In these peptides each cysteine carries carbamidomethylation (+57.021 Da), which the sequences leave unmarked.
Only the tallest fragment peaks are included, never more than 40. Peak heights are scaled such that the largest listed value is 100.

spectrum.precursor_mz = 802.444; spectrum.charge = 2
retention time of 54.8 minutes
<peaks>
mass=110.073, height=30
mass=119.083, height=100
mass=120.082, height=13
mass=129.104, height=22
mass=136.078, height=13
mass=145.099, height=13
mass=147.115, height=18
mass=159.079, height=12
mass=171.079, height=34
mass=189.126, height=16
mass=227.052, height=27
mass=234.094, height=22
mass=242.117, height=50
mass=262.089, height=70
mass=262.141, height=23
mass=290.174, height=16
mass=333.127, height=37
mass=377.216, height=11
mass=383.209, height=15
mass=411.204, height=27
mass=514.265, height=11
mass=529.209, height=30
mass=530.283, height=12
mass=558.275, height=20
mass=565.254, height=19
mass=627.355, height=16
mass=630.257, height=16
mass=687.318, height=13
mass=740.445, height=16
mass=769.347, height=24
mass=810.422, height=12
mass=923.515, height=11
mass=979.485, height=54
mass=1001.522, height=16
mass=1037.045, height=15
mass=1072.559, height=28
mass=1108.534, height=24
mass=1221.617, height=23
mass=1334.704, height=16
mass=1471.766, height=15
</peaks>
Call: ANKAELIESVATSTGL
Chance of being right: 85%
Lower-ranked matches: something unlisted - 15%
PTMs: none
Molecular formula: C68H118N18O26
Explained intensity: 8%
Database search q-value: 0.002
Neutral mass: 1602.873 Da
Cleavage: one end was not made by the enzyme
Peak labels:
<peaks>
mass=110.073, height=30 [?]
mass=119.083, height=100 [?]
mass=120.082, height=13 [?]
mass=129.104, height=22 [?]
mass=136.078, height=13 [?]
mass=145.099, height=13 [?]
mass=147.115, height=18 [?]
mass=159.079, height=12 [?]
mass=171.079, height=34 [?]
mass=189.126, height=16 [y2]
mass=227.052, height=27 [?]
mass=234.094, height=22 [?]
mass=242.117, height=50 [?]
mass=262.089, height=70 [?]
mass=262.141, height=23 [?]
mass=290.174, height=16 [y3]
mass=333.127, height=37 [?]
mass=377.216, height=11 [?]
mass=383.209, height=15 [?]
mass=411.204, height=27 [?]
mass=514.265, height=11 [b5]
mass=529.209, height=30 [?]
mass=530.283, height=12 [?]
mass=558.275, height=20 [?]
mass=565.254, height=19 [?]
mass=627.355, height=16 [b6]
mass=630.257, height=16 [?]
mass=687.318, height=13 [?]
mass=740.445, height=16 [b7]
mass=769.347, height=24 [?]
mass=810.422, height=12 [?]
mass=923.515, height=11 [?]
mass=979.485, height=54 [?]
mass=1001.522, height=16 [?]
mass=1037.045, height=15 [?]
mass=1072.559, height=28 [?]
mass=1108.534, height=24 [?]
mass=1221.617, height=23 [?]
mass=1334.704, height=16 [?]
mass=1471.766, height=15 [?]
</peaks>

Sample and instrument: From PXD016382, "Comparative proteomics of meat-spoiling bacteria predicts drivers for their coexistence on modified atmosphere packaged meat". Experimental condition: material: bacterial cells; medium: meat simulation medium; time: exponential growth phase. Peptides were generated by digestion with trypsin. Note that the data were acquired on Q Exactive HF-X with HCD fragmentation.